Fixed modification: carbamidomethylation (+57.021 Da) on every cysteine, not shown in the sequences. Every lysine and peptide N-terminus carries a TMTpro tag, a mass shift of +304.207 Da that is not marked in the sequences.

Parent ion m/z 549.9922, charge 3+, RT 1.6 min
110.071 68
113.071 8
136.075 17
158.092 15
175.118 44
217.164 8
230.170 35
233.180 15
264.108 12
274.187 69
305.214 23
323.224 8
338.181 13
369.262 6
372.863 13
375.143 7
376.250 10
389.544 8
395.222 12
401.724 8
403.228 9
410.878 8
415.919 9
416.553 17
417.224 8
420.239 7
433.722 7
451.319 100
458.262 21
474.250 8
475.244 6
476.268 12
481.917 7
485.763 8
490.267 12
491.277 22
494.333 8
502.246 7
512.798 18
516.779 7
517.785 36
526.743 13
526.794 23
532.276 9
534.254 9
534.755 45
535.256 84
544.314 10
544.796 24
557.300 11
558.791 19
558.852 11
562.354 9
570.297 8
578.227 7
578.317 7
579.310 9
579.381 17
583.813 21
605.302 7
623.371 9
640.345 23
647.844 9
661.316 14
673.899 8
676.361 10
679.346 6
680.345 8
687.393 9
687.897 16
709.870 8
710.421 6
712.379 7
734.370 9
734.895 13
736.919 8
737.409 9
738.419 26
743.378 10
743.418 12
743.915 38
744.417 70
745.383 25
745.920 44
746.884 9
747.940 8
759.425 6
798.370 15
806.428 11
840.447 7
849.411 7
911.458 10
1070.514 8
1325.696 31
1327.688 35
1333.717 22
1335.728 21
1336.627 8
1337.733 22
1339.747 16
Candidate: KIHEEEVR (99%)
Formula: C60[13C]14H124N16[15N]4O21
Monoisotopic mass: 1646.9601 Da
Matched intensity: 20%
Cleavages seen: 7 of 7
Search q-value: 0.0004
Source protein: Glial fibrillary acidic protein (GFAP, P14136)
Location: 202-209
Taxon: Homo sapiens
Explained peaks: 274.187 -> y2; 110.071 -> immonium H; 175.118 -> y1; 305.214 -> whole tag; 687.897 -> b6++; 798.370 -> y6; 158.092 -> y1-NH3; 661.316 -> y5; 558.852 -> b4++; 911.458 -> y7; 544.314 -> p-NH3+++; 532.276 -> y4; 403.228 -> y3; 623.371 -> b5++; 494.333 -> b3++; 369.262 -> b1++

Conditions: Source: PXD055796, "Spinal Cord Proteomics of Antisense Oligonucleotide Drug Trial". The sample was obtained from Homo sapiens. Sample details: run type: fraction series; material: spinal cord tissue; extract: high-pH reversed-phase peptide fraction; fraction: 56. Protein digestion was performed with trypsin. MS/MS on Orbitrap Astral, fragmentation by HCD.